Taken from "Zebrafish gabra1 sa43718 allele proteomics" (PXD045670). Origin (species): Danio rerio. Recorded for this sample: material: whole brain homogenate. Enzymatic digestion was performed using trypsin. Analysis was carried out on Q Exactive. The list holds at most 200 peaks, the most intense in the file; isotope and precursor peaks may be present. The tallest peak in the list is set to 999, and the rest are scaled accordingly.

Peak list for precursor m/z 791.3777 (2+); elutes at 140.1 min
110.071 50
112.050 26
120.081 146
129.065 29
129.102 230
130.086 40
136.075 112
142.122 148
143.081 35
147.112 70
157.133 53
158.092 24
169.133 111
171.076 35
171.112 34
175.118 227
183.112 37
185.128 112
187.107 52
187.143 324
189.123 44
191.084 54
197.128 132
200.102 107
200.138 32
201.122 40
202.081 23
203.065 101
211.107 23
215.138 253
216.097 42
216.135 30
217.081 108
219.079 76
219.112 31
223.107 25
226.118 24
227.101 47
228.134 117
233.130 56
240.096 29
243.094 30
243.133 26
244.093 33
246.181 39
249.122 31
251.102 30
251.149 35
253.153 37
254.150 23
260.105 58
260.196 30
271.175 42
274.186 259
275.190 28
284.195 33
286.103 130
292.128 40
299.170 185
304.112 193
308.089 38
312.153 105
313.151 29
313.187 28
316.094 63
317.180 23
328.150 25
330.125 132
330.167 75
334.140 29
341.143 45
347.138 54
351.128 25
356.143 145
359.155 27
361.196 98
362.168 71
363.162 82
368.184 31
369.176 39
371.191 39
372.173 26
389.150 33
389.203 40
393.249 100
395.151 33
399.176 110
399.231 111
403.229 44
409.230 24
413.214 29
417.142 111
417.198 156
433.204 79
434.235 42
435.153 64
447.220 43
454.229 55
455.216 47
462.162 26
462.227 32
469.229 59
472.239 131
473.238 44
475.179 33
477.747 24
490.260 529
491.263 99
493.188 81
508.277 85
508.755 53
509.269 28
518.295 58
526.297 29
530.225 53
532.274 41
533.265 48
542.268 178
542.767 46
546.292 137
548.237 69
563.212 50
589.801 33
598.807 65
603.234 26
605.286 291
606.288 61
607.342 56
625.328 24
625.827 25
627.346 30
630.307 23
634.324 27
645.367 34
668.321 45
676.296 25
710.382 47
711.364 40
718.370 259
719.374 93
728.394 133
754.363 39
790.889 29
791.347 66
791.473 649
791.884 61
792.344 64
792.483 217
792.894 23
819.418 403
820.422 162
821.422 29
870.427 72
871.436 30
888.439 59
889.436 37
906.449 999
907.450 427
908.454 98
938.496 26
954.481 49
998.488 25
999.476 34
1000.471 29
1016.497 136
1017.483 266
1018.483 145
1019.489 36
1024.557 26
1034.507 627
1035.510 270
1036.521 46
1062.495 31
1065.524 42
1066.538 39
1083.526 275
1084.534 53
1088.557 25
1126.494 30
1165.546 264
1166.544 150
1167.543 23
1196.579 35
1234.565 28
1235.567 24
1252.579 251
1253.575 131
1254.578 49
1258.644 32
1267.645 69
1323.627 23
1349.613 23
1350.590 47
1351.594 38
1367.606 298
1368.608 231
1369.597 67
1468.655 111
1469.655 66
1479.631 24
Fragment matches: y1 at 175.118, y2 at 274.186, y3 at 403.229, y4 at 490.260, y5 at 605.286, y6 at 718.370, y7 at 819.418, y8 at 906.449, y9 at 1034.507, y10 at 1165.546, y11 at 1252.579, y12 at 1367.606, y13 at 1468.655, b2 at 215.138, b3 at 330.167, b4 at 417.198, b5 at 548.237, b6 at 676.296, y1-NH3 at 158.092, y8-H2O at 888.439, y9-H2O at 1016.497, y9-NH3 at 1017.483, y9-H2O²⁺ at 508.755, y11-H2O at 1234.565, y12-NH3 at 1350.590, b2-H2O at 197.128, b3-H2O at 312.153, b5-H2O at 530.225, a2 at 187.143, a4 at 389.203, internal-SM-CO at 191.084, internal-DS at 203.065, internal-QS at 216.097, internal-TD at 217.081, internal-SM at 219.079, internal-MQ at 260.105, internal-TDS-H2O at 286.103, internal-TDS at 304.112, internal-SMQ at 347.138, internal-TDSM at 435.153, internal-DSMQ at 462.162, y2 M+1 at 275.190, y4 M+1 at 491.263, y5 M+1 at 606.288, y6 M+1 at 719.374, y7 M+1 at 820.422, y7 M+2 at 821.422, y8-H2O M+1 at 889.436, y8 M+1 at 907.450, y8 M+2 at 908.454, y9-NH3 M+1 at 1018.483, y9-NH3 M+2 at 1019.489, y9 M+1 at 1035.510, y9 M+2 at 1036.521, y10 M+1 at 1166.544, y10 M+2 at 1167.543, y11-H2O M+1 at 1235.567, y11 M+1 at 1253.575, y11 M+2 at 1254.578, y12-NH3 M+1 at 1351.594, y12 M+1 at 1368.608, y13 M+1 at 1469.655
Leading candidate: ITDSMQSTLDSEVR (confidence 0.99)
PTMs: none
Elemental formula: C63H108N18O27S
Calculated mass: 1580.7352 Da
Precursor mass error: +3.6 ppm
Share of listed intensity explained: 54%
Bonds covered: 13 of 13
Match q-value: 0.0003
Order taken from the database: none